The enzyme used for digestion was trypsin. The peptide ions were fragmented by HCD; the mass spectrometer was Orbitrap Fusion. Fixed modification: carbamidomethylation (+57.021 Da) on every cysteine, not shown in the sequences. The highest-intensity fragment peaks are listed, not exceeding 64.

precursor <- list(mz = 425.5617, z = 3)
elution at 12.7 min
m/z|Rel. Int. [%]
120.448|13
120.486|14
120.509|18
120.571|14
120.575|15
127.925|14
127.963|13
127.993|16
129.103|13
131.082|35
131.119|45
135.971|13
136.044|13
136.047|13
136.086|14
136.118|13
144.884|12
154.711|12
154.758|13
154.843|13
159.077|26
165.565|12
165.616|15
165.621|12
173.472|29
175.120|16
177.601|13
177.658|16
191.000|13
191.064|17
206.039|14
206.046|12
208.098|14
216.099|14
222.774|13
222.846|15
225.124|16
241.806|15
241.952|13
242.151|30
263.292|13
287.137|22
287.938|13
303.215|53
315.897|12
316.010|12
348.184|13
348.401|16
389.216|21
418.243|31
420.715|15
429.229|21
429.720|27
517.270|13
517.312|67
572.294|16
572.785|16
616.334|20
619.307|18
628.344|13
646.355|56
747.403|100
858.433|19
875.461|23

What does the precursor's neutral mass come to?
Result 1273.663 Da; calc: (m/z − 1.00728) × 3.

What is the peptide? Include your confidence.
LQSAQTEVDRK, probability 0.99

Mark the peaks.
- 129.103: y1-H2O
- 225.124: b2-NH3
- 242.151: b2
- 287.137: int QSA
- 303.215: y2
- 418.243: y3
- 429.229: y7-H2O 2+
- 429.720: y7-NH3 2+
- 517.270: y9 2+
- 517.312: y4
- 572.294: y10-H2O 2+
- 572.785: y10-NH3 2+
- 628.344: y5-H2O
- 646.355: y5
- 747.403: y6
- 858.433: y7-NH3
- 875.461: y7

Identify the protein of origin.
Uncharacterized protein (KsCSTR_17910, Q1Q297, Kuenenia stuttgartiensis), residues 250 to 260.

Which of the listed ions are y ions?
y2, y3, y4, y5, y6, y7 and y9.

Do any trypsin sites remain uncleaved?
Missed after R10; count 1.